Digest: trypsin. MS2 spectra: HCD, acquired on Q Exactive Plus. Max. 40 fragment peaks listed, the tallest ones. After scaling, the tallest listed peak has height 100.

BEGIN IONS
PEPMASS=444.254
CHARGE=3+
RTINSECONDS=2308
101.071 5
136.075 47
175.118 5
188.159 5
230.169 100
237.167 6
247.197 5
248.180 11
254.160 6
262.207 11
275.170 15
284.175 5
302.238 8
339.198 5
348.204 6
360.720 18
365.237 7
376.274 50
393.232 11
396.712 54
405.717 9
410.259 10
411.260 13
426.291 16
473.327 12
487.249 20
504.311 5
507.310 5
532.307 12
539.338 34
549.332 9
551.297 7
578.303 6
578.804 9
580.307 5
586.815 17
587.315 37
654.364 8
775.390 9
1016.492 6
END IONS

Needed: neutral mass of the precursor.
The m/z less the proton mass (1.00728), all multiplied by 3, is 1329.740 Da.

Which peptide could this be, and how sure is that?
[+229.1629]-NAYVDYK[+229.1629]
Certainty: 90%

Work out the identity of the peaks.
tag ion: 230.169
y1: 376.274
imm(Y): 136.075
y2: 539.338
b5-NH3: 775.390
y3: 654.364
b3: 578.303

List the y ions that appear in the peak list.
y1, y2 and y3.